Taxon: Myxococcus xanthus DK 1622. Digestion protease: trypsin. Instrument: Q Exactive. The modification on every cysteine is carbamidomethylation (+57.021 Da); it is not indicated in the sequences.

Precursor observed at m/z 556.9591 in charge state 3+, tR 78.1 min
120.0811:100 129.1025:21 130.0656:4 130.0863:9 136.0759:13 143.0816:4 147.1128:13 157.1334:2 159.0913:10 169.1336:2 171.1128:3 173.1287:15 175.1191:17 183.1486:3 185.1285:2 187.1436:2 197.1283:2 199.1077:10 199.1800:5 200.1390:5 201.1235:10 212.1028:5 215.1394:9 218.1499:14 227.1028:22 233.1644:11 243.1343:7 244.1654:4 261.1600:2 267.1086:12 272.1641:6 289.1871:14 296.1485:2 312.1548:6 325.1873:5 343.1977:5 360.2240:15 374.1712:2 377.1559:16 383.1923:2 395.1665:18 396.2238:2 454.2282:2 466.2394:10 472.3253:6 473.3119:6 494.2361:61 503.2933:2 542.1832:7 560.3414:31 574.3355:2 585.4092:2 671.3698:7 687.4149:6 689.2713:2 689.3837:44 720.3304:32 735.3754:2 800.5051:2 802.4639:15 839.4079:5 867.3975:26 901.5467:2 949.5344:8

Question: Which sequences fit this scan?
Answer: HEQVPEFLESLAAAK (very strong, 99%)

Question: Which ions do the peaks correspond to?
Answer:
ion	m/z
y1	147.1128
y2	218.1499
y3	289.1871
y4	360.2240
y5	473.3119
y6	560.3414
y7	689.3837
y8	802.4639
y9	949.5344
b2	267.1086
b3	395.1665
b4	494.2361
b5++	296.1485
b6	720.3304
b7	867.3975
y1-H2O	129.1025
y1-NH3	130.0863
y2-H2O	200.1390
y2-NH3	201.1235
y3-NH3	272.1641
y4-NH3	343.1977
y7-H2O	671.3698
b3-H2O	377.1559
a4	466.2394
a7	839.4079
internal AA	143.0816
internal LA-CO	157.1334
internal VP-CO	169.1336
internal LA	185.1285
internal VP	197.1283
internal PE-CO	199.1077
internal LE-CO	215.1394
internal PE	227.1028
internal FL-CO	233.1644
internal LE	243.1343
internal FL	261.1600
internal QVP	325.1873
internal PEF	374.1712
internal EQVP	454.2282
imm. F	120.0811
Looks chimeric with: NPTLLAWVAK/2 at m/z 556.83, with b2 212.1028, y5 574.3355, y6 687.4149, y7 800.5051, y8 901.5467